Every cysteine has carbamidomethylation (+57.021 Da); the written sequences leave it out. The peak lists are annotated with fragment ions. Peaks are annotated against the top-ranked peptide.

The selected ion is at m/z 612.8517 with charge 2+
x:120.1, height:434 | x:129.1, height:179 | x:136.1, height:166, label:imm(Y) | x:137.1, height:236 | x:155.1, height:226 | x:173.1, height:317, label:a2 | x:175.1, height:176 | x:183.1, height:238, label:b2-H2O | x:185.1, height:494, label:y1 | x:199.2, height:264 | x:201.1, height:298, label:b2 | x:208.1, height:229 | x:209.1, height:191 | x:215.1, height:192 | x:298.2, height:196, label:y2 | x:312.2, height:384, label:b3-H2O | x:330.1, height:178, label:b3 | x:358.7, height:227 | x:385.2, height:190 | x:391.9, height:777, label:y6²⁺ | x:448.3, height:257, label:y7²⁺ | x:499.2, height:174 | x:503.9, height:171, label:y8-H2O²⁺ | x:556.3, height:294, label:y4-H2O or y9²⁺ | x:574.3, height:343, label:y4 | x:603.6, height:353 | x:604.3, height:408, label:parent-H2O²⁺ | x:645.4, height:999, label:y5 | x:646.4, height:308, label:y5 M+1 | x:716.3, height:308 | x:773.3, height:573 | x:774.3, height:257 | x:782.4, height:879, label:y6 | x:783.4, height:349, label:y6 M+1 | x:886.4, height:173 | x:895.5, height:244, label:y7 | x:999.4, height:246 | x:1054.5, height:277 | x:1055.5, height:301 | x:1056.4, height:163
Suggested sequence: LSELHAYILR[+10.0083] [very high, 99%]
Modifications: a heavy SILAC label on R10 | Chemical formula: C50[13C]6H91N11[15N]4O15 | Precursor error: -1.1 ppm | Backbone bonds with an ion: 7 of 9 | Source protein: Hemoglobin subunit zeta (HBZ, P02008) | Location: 84-93 | Neutral mass: 1223.689 Da

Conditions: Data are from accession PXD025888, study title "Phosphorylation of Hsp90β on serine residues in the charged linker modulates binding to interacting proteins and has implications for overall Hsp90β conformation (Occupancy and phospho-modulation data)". The sample derives from Homo sapiens. The mass spectrometer used for acquisition was Orbitrap Fusion. MS2 resolution: low (0.5 m/z tolerance).